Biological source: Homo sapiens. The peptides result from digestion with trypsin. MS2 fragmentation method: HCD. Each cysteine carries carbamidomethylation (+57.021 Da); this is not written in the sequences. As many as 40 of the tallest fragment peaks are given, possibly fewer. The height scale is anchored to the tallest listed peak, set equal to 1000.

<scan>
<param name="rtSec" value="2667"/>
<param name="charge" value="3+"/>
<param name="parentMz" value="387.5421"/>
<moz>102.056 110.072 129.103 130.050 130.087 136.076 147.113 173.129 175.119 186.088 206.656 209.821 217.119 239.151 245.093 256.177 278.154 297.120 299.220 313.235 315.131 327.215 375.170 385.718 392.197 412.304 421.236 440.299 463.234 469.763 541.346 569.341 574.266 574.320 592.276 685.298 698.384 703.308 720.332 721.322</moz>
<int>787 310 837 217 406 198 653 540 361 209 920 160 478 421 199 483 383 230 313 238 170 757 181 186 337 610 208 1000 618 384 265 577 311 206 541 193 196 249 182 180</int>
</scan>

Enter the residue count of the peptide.
10 residues long.

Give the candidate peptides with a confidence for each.
VRALEEANMK
Confidence in the match: 99%
Close rivals: none found

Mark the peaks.
b4 (440.299), y1-H2O (129.103), imm(E) (102.056), b3 (327.215), y1 (147.113), y4 (463.234), a4 (412.304), b5 (569.341), y5 (592.276), b2 (256.177), b2-NH3 (239.151), y1-NH3 (130.087), y2 (278.154), y3 (392.197), a3 (299.220), y5-H2O (574.266), a5 (541.346), y6-H2O (703.308), internal EAN-H2O (297.120), internal AN (186.088), b6 (698.384), y3-NH3 (375.170), y6 (721.322), internal EAN (315.131)

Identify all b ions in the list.
b2, b3, b4, b5 and b6.

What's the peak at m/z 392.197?
The ion y3 gives the peak at m/z 392.197; it corresponds to the last 3 residues (NMK), charge 1+.